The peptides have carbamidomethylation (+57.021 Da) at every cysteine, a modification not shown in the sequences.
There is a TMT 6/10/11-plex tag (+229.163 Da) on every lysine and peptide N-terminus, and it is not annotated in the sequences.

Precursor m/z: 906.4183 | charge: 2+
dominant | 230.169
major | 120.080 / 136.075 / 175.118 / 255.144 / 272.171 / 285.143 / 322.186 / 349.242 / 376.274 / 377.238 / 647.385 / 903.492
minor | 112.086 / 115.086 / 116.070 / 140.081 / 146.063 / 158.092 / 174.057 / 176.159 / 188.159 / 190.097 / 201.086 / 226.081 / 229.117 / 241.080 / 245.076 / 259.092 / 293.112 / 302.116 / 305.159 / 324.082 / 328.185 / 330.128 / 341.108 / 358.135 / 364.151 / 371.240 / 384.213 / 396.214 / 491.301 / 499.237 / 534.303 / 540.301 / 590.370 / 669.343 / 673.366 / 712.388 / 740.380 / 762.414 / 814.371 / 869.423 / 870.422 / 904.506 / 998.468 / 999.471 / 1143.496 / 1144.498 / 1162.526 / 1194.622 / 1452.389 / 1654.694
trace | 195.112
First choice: FYEAEEYAEEFR
Estimated confidence: very high
Calculated monoisotopic mass: 1810.8253 Da; Intensity explained: 49%; Bond coverage: 8 of 11; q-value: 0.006; From protein: HLA class I histocompatibility antigen, alpha chain F (HLA-F, P30511); Protein positions: 167-178
Identified fragments: imm(R-NH3) at 112.086; imm(F) at 120.080; imm(Y) at 136.075; y1-NH3+ at 158.092; y1+ at 175.118; cleaved tag at 230.169; y2-NH3+ at 305.159; y2+ at 322.186; internal EAE at 330.128; a1+ at 349.242; internal YEA at 364.151; b1+ at 377.238; b2+ at 540.301; b3+ at 669.343; a4+ at 712.388; b4+ at 740.380; y6+ at 814.371; b5+ at 869.423; b6+ at 998.468; b6+ isotope at 999.471; y9+ at 1143.496; y9+ isotope at 1144.498

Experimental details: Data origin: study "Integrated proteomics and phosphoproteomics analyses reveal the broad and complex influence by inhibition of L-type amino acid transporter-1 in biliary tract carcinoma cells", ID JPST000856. The sample under study is from Homo sapiens. The sample: strain: KKU-100; material: biliary tract cancer cells; extract: whole proteome. Enzyme used for proteolysis: trypsin. Data were collected on Q Exactive.